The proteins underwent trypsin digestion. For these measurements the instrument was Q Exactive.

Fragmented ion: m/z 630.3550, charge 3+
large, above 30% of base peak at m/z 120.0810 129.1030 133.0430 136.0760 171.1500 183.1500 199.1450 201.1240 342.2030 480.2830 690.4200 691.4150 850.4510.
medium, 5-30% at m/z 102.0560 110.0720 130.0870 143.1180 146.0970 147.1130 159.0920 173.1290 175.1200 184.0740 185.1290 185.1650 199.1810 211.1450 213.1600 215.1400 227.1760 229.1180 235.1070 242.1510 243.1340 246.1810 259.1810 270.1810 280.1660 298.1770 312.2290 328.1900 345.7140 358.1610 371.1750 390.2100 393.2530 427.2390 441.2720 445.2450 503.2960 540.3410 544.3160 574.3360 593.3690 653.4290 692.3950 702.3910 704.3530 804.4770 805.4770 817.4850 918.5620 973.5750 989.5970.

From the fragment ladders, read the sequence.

Precursor neutral mass is 1888.043 Da (m/z 630.3550, charge state 3+).

y series, C-terminal residue first, counted from water plus a proton (19.018):
y1 147.1130: +128.0952 = K
y2 246.1810: +99.0680 = V
y3 393.2530: +147.0720 = F
y4 480.2830: +87.0300 = S
y5 593.3690: +113.0860 = L/I
y6 690.4200: +97.0510 = P
y7 850.4510: +160.0310 = C(+57.02)
Difference between MH+ and the last y ion: 1038.60 = an unread stretch

b series from the N-terminal end, starting value H+ (1.007):
b2 199.1450: +198.1377 = tentatively V + V
b3 312.2290: +113.0840 = L/I
b5 540.3410: +228.1120 = a gap that could be D + L/I, or E + V, or M + P
b6 653.4290: +113.0880 = L/I

Joining the ladders at b 653.4290 and y 850.4510: 386.18 = an unread stretch

Reading, N- to C-terminus: <198.1377>L<228.1120>L<386.18>C[Carbamidomethyl]PLSFVK (unresolved stretches are given as masses). I and L are not distinguished.

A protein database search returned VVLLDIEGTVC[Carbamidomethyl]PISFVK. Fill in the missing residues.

198.1377 = VV (calculated 198.137)
228.1120 = LD (calculated 228.111)
386.18 = EGTV (calculated 386.180)
Peptide mass: 1888.038 Da (calculated).

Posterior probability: 99%
Marked peaks: {"102.06": "imm(E)", "120.08": "imm(F)", "129.10": "y1-18", "130.09": "y1-17", "133.04": "imm(C(cam))", "147.11": "y1", "171.15": "a2", "199.15": "b2", "246.18": "y2", "280.17": "internal-PIS-18", "298.18": "internal-PIS", "312.23": "b3", "342.20": "internal-LLD", "345.71": "y6^2", "358.16": "internal-DIE", "371.18": "internal-C[Carbamidomethyl]PI", "393.25": "y3", "441.27": "internal-VLLD", "445.25": "internal-PISF", "480.28": "y4", "540.34": "b5", "544.32": "internal-PISFV", "593.37": "y5", "653.43": "b6", "690.42": "y6", "850.45": "y7"}